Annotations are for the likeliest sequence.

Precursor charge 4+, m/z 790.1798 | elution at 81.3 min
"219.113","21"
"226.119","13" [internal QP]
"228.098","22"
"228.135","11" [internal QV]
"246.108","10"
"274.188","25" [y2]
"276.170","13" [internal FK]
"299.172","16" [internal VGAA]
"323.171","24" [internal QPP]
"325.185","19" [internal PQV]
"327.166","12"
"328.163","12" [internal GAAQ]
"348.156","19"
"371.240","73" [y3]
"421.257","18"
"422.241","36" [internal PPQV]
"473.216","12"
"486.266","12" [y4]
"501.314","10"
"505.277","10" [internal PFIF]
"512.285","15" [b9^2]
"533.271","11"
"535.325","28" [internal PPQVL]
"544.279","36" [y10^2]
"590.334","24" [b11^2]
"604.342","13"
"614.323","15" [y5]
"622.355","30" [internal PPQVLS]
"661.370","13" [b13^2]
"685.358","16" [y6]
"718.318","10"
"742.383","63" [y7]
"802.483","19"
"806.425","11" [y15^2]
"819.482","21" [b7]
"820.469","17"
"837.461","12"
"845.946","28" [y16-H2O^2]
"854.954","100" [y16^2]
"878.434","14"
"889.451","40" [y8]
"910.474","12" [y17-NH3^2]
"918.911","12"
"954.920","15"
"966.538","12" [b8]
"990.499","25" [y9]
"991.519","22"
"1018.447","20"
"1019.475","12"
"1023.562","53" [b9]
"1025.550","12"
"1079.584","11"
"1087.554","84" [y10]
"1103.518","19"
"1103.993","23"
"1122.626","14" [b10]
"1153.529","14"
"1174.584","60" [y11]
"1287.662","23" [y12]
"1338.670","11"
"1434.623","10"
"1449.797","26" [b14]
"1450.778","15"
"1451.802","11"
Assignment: SVFKPFIFGVGAAQPPQVLSPTFGAQDPVR, probability 99%
Mods: none
Calculated mass: 3156.6760 Da
Precursor mass error: +4.4 ppm
Bonds covered: 19 of 29
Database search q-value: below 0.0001
Protein: Secernin-2 (SCRN2, F1N3R0)
Protein positions: 314-343
Taxon: Bos taurus
Observed mass: 3156.690 Da
Order not shown by the fragments: S1-I7, P16-V18, V29-R30

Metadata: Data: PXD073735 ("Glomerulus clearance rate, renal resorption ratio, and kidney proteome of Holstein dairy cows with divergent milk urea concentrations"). The biological source of the sample is Bos taurus. Sample details: strain: German Holstein; material: kidney cortex and medulla; medium: total mixed ration, 15% crude protein. The protease here was trypsin. Data were collected on Q Exactive HF.